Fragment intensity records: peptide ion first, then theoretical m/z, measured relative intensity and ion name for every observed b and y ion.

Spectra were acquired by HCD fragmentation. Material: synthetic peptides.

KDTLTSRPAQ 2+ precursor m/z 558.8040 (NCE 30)
147.08 3 y1
244.13 8 b2
315.17 4 y3
345.18 3 b3
458.26 2 b4
485.77 3 b9(2+)
558.30 8 y5
559.31 100 b5
659.35 18 y6
772.43 7 y7
873.48 17 y8
988.51 18 y9

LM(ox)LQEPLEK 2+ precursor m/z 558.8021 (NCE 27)
147.11 11 y1
261.13 86 b2
276.16 8 y2
374.21 15 b3
389.24 2 y3
428.74 4 y7(2+)
486.29 44 y4
502.27 34 b4
615.33 19 y5
631.31 6 b5
728.36 1 b6
743.39 26 y6
841.45 2 b7
856.48 100 y7
970.49 2 b8
1003.51 9 y8

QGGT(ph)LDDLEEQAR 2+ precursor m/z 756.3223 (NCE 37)
175.12 73 y1
186.09 6 b2
243.11 7 b3
246.16 11 y2
374.21 20 y3
503.26 31 y4
632.30 41 y5
745.38 54 y6
860.41 60 y7
975.44 100 y8
1088.52 26 y9

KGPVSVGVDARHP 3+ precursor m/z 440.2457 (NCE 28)
116.07 100 y1
186.12 10 b2
240.64 75 y4(2+)
298.15 15 y5(2+)
313.19 7 b7(2+)
347.69 13 y6(2+)
376.20 34 y7(2+)
409.23 5 y3
469.28 31 b5
480.27 37 y4
518.78 12 y10(2+)
533.80 22 b11(2+)
567.31 33 y11(2+)
568.35 16 b6
595.29 82 y5
595.82 62 y12(2+)
602.33 98 b12(2+)
625.37 57 b7
694.36 7 y6
751.38 58 y7
839.46 27 b9
850.45 11 y8
937.48 24 y9

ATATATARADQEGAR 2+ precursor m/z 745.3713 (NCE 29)
173.09 6 b2
175.12 23 y1
244.13 2 b3
303.18 46 y3
345.18 5 b4
416.21 4 b5
432.22 3 y4
487.24 4 y9(2+)
560.28 100 y5
573.29 2 y11(2+)
622.80 3 b13(2+)
659.33 2 y13(2+)
675.31 5 y6
815.44 3 b9
930.46 83 b10
1058.52 7 b11
1187.57 26 b12
1315.62 11 b14

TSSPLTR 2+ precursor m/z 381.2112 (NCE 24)
175.12 4 y1
189.09 33 b2
243.66 52 y4(2+)
276.12 2 b3
276.17 8 y2
287.17 25 y5(2+)
389.25 16 y3
486.30 96 y4
573.34 100 y5
660.37 25 y6

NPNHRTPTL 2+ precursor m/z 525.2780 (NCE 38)
132.10 9 y1
212.10 23 b2
233.15 9 y2
310.16 3 b5(2+)
330.20 15 y3
362.71 19 y6(2+)
419.73 11 y7(2+)
431.25 5 y4
468.26 23 y8(2+)
587.35 30 y5
619.31 6 b5
720.35 4 b6
724.41 100 y6
838.45 46 y7
935.51 6 y8

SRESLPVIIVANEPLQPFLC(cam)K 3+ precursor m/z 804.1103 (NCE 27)
147.11 6 y1
307.14 24 y2
332.68 2 y5(2+)
335.68 5 b6(2+)
385.21 7 b7(2+)
420.23 10 y3
441.76 51 b8(2+)
498.30 76 b9(2+)
501.78 25 y8(2+)
547.83 36 b10(2+)
566.30 1 y9(2+)
567.30 3 y4
573.30 12 b5
583.35 11 b11(2+)
623.32 1 y10(2+)
640.37 4 b12(2+)
658.84 2 y11(2+)
664.35 78 y5
704.89 46 b13(2+)
708.37 3 y12(2+)
769.42 36 b7
792.41 10 y6
809.96 2 b15(2+)
873.99 3 b16(2+)
882.50 85 b8
905.49 5 y7
995.59 53 b9
1002.54 100 y8
1094.66 21 b10
1131.59 13 y9
1132.61 7 b20(2+)
1165.69 13 b11
1245.63 33 y10
1279.74 4 b12
1316.67 19 y11
1408.78 17 b13
1415.74 8 y12
1528.82 1 y13
1746.97 3 b16

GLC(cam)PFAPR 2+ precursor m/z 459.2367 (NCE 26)
171.11 7 b2
272.17 6 y2
294.17 10 y5(2+)
331.14 15 b3
343.21 5 y3
374.18 35 y6(2+)
490.28 9 y4
587.33 100 y5
747.36 19 y6

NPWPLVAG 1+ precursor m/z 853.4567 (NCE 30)
212.10 16 b2
246.14 16 y3
398.18 100 b3
456.28 74 y5
495.24 11 b4
608.32 15 b5
642.36 29 y6
707.39 11 b6
739.41 8 y7

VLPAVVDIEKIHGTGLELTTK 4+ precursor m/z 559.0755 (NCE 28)
147.11 4 y1
213.16 21 b2
248.16 3 y2
349.21 3 y3
462.29 4 y4
513.96 6 y14(3+)
528.79 5 y10(2+)
585.33 5 y11(2+)
591.33 4 y5
618.35 8 y17(3+)
642.03 8 y18(3+)
649.38 5 y12(2+)
674.38 100 y19(3+)
712.08 2 y20(3+)
713.90 4 y13(2+)
761.44 5 y7
770.44 5 y14(2+)
827.95 19 y15(2+)
862.49 3 y8
877.49 24 y16(2+)
919.51 7 y9
927.02 15 y17(2+)
962.54 7 y18(2+)
1056.57 3 y10

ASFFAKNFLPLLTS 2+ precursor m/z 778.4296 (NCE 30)
159.08 4 b2
207.10 48 y2
306.14 10 b3
320.18 15 y3
453.21 11 b4
457.23 11 b8(2+)
513.77 15 b9(2+)
524.25 12 b5
530.32 66 y5
562.30 38 b10(2+)
618.84 5 b11(2+)
643.40 6 y6
652.35 8 b6
725.91 4 b13(2+)
766.39 13 b7
913.46 37 b8
1026.54 100 b9
1123.59 3 b10
1236.68 34 b11
1349.76 7 b12

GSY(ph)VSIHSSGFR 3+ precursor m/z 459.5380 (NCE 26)
145.06 17 b2
175.12 9 y1
277.14 2 y5(2+)
345.67 46 y6(2+)
379.21 7 y3
388.09 17 b3
402.21 11 y7(2+)
412.67 8 b7(2+)
445.73 53 y8(2+)
456.19 2 b8(2+)
466.24 19 y4
487.16 4 b4
495.26 60 y9(2+)
553.27 70 y5
574.19 3 b5
616.78 100 y10(2+)
660.29 9 y11(2+)
690.33 45 y6
803.42 10 y7
890.45 7 y8

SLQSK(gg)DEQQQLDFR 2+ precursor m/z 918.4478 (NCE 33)
175.12 21 y1
201.12 20 b2
322.19 100 y2
329.18 11 b3
437.21 37 y3
550.30 19 y4
678.36 29 y5
806.42 32 y6
934.47 33 y7
1063.52 35 y8
1178.54 68 y9
1420.68 22 y10
1507.71 32 y11